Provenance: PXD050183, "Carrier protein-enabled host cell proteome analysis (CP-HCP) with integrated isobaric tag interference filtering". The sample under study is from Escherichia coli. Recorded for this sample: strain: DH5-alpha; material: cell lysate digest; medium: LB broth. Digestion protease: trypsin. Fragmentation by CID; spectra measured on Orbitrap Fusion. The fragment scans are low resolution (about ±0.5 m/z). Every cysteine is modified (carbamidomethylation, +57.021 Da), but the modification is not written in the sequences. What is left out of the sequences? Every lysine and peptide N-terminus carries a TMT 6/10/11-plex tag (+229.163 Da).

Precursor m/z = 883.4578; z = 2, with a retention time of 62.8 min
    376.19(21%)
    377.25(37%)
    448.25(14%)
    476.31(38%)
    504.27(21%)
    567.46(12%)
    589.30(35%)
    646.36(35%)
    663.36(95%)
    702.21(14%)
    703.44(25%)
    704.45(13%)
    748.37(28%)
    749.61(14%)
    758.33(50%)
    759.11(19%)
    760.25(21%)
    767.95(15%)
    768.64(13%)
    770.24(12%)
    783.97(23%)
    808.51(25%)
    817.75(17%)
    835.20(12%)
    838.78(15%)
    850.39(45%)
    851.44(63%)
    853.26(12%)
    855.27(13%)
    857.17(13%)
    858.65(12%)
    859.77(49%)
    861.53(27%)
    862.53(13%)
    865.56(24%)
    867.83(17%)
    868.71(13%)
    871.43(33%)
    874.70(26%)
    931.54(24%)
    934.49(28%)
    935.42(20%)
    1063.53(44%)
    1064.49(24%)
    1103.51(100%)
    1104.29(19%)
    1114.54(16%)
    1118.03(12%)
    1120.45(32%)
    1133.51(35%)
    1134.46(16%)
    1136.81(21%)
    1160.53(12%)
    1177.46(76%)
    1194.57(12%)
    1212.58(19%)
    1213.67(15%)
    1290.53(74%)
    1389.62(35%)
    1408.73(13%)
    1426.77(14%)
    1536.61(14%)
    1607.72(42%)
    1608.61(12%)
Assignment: FVIGGPMGDCGLTGR
Conf.: 0.99
Calculated monoisotopic mass: 1764.8854 Da
Bonds covered: 7 of 14
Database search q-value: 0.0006
Protein match: S-adenosylmethionine synthase (metK, P0A819)
Observed mass: 1764.901 Da
Residues the ladder does not order: P6-M7, G8-D9, C10-R15
Fragment matches: 377.25 -> b1, 448.25 -> a2, 476.31 -> b2, 589.30 -> b3 or y12^2, 646.36 -> b4, 663.36 -> y6, 703.44 -> b5, 704.45 -> b5 isotope, 835.20 -> y8, 874.70 -> parent-18^2, 931.54 -> b7, 1063.53 -> y10, 1064.49 -> y10 isotope, 1103.51 -> b9, 1120.45 -> y11, 1177.46 -> y12, 1290.53 -> y13, 1389.62 -> y14